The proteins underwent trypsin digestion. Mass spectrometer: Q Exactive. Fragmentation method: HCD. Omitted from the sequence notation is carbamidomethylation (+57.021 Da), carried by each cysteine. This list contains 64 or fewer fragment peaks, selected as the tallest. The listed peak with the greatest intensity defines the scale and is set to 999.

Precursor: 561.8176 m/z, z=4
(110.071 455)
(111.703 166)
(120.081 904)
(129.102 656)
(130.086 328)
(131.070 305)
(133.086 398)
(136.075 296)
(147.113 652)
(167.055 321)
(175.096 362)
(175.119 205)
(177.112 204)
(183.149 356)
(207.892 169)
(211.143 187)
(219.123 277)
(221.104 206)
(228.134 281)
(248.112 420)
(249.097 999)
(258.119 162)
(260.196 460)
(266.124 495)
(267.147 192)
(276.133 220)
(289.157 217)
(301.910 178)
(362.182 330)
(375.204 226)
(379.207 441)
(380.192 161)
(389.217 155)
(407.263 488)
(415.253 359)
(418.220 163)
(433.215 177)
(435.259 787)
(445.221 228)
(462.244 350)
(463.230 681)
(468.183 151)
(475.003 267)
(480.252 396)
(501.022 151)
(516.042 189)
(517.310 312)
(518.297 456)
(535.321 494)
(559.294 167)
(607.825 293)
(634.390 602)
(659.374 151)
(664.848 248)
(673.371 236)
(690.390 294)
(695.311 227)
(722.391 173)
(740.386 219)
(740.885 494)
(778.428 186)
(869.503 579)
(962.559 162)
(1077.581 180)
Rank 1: QHITPILINHDTNLVQFLK (99%)
Modified residues: none
Precursor error: -0.6 ppm
Share of listed intensity explained: 66%
Cleavages seen: 14 of 18
Precursor neutral mass: 2243.241 Da
Residues whose order the peaks leave open: Q1-H2, T12-L14
What each peak is: 110.07 imm H; 120.08 imm F; 129.10 y1-H2O; 130.09 y1-NH3; 147.11 y1; 183.15 int(PI-CO); 211.14 int(PI); 228.13 int(IN); 248.11 b2-H2O; 249.10 b2-NH3; 260.20 y2; 266.12 b2; 276.13 int(QF); 289.16 b5^2+; 362.18 b3-NH3; 375.20 int(VQF); 379.21 b3; 389.22 int(QFL); 407.26 y3; 462.24 b4-H2O; 463.23 b4-NH3; 468.18 int(NHDT); 480.25 b4; 517.31 y4-H2O; 518.30 y4-NH3; 535.32 y4; 559.29 b5-H2O; 607.83 y10^2+; 634.39 y5; 664.85 y11^2+; 673.37 b6-NH3; 690.39 b6; 740.39 b13-H2O^2+; 740.89 b13-NH3^2+; 962.56 y8; 1077.58 y9